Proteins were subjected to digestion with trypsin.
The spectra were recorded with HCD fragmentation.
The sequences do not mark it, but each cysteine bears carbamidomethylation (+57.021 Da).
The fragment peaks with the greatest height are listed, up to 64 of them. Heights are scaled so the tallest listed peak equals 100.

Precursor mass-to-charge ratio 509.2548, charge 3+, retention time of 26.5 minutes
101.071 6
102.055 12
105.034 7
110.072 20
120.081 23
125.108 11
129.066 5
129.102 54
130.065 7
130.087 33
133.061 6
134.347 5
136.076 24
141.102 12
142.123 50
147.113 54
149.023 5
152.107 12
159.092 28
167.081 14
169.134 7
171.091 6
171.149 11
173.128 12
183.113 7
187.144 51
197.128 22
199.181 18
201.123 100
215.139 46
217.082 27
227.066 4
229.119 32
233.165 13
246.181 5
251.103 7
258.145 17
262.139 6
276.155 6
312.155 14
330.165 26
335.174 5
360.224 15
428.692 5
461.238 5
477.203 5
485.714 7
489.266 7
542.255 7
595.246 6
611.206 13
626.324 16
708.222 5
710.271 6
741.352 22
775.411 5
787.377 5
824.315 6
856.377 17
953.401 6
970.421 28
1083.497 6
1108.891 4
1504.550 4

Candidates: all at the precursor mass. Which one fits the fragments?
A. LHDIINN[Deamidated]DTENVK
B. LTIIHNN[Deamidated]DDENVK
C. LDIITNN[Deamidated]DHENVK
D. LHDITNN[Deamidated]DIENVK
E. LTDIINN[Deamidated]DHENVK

(E)

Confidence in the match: 99%
Peaks accounted for: {"147.113": "y1", "246.181": "y2", "360.224": "y3", "489.266": "y4", "626.324": "y5", "741.352": "y6", "856.377": "y7", "428.692": "y7++", "970.421": "y8", "485.714": "y8++", "1083.497": "y9", "542.255": "y9++", "215.139": "b2", "330.165": "b3", "129.102": "y1-H2O", "130.087": "y1-NH3", "953.401": "y8-NH3", "477.203": "y8-NH3++", "197.128": "b2-H2O", "312.155": "b3-H2O", "187.144": "a2", "201.123": "internal-DI-CO", "217.082": "internal-TD", "229.119": "internal-DI", "102.055": "imm. E", "110.072": "imm. H"}